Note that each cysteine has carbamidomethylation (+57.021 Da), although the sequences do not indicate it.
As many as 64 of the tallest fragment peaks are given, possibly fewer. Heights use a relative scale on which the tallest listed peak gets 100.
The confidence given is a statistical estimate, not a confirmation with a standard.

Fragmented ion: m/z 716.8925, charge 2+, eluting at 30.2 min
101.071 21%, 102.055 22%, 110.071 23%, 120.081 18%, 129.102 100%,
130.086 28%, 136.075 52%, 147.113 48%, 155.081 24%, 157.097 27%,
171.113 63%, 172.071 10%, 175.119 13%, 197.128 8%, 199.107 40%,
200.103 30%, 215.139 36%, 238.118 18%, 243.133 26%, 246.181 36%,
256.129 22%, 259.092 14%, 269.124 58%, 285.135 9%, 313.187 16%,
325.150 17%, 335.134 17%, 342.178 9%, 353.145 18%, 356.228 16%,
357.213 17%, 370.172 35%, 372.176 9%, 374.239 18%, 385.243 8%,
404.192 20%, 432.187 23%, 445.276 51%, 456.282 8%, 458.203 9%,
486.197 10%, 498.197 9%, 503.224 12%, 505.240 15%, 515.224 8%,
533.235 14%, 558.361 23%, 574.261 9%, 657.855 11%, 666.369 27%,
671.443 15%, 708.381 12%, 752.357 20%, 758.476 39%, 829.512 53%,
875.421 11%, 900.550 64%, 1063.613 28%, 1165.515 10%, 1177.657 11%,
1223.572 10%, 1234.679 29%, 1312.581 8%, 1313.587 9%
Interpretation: TPGNYAASLIAQVK
How sure: 0.99
PTMs: none | Chemical formula: C64H105N17O20 | Cleavages seen: 13 of 13 | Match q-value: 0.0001 | Protein match: Branched-chain-amino-acid aminotransferase (Cthe_0856, A3DDR1) | Location: 197-210 | Taxon: Acetivibrio thermocellus | Precursor neutral mass: 1431.770 Da | Order not shown by the fragments: none
Labelled peaks: [(147.113, "y(1) +K"), (246.181, "y(2) +V"), (374.239, "y(3) +Q"), (445.276, "y(4) +A"), (558.361, "y(5) +I"), (671.443, "y(6) +L"), (758.476, "y(7) +S"), (829.512, "y(8) +A"), (900.550, "y(9) +A"), (1063.613, "y(10) +Y"), (1177.657, "y(11) +N"), (1234.679, "y(12) +G"), (666.369, "y(13)++ +P"), (199.107, "b(2) +TP"), (256.129, "b(3) +G"), (370.172, "b(4) +N"), (533.235, "b(5) +Y"), (875.421, "b(9)"), (129.102, "y(1)-H2O"), (130.086, "y(1)-NH3"), (356.228, "y(3)-H2O"), (357.213, "y(3)-NH3"), (657.855, "y(13)-NH3++"), (238.118, "b(3)-H2O"), (353.145, "b(4)-NH3"), (515.224, "b(5)-H2O"), (171.113, "a(2)"), (342.178, "a(4)"), (505.240, "a(5)"), (708.381, "prec-NH3++"), (155.081, "int(PG)"), (172.071, "int(GN)"), (200.103, "int(AQ)"), (269.124, "int(PGN)"), (313.187, "int(IAQ)"), (335.134, "int(GNY)"), (385.243, "int(ASLI)"), (432.187, "int(PGNY)"), (503.224, "int(PGNYA)"), (574.261, "int(PGNYAA)"), (101.071, "imm. Q"), (136.075, "imm. Y")]

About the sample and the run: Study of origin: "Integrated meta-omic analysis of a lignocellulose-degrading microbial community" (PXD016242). The sample: organism: SEM1b microbial consortium (Ruminiclostridium thermocellum, Coprothermobacter proteolyticus, Methanothermobacter thermautotrophicus and others); material: cells from culture; medium: spruce cellulose medium; time: 13 h. Digestion was done with trypsin. MS instrument: Q Exactive | fragmentation: HCD.